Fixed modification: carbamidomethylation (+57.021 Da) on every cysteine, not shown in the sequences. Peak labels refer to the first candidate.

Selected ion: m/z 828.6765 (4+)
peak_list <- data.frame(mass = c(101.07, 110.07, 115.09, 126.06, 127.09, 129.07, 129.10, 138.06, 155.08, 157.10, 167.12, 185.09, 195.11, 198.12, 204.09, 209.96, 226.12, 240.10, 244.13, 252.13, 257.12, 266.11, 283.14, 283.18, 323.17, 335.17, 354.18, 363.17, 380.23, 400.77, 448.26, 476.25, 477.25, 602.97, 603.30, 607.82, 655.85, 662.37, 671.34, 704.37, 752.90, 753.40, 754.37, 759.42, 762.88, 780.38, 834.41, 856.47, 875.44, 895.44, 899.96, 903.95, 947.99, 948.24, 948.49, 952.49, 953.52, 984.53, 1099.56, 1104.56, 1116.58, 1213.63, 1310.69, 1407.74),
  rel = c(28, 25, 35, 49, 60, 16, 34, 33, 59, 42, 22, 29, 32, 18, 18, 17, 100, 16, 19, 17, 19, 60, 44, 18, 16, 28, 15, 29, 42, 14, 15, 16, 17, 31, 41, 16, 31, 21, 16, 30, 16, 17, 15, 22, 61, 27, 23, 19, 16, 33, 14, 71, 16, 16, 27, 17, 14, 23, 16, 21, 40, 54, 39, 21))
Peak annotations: 834.41 y9+, 1116.58 y12+ +PGK, 1213.63 y13+ +P, 1310.69 y14+ +P, 655.85 y14++, 1407.74 y15+ +P, 704.37 y15++, 752.90 y16++ +P, 185.09 b2+ +SP, 762.88 b16++, 875.44 b18++ +PQ, 903.95 b19++ +G, 1099.56 y12-NH3+, 754.37 b16-NH3++, 895.44 b19-NH3++, 157.10 a2+, 252.13 int PPG, 283.14 int PQG, 283.18 int PGK, 323.17 int PPQ, 354.18 int QPQ, 380.23 int PPGK, 477.25 int PQGPP, 101.07 imm. Q, 753.40 y16++ isotope
ID: SPPGKPQGPPPQGGNQPQGPPPPPGKPQGPPPQGG picked at isotope +1, strong
Modifications: none
Molecular formula: C147H224N44O44
Share of listed intensity explained: 41%
Bond coverage: 9 of 34
Neutral mass: 3310.677 Da (M+1 peak)

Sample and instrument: Species sampled: Homo sapiens. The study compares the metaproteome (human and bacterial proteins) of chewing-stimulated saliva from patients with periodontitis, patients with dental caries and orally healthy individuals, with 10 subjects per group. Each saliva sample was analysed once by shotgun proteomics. Fragmentation technique: HCD.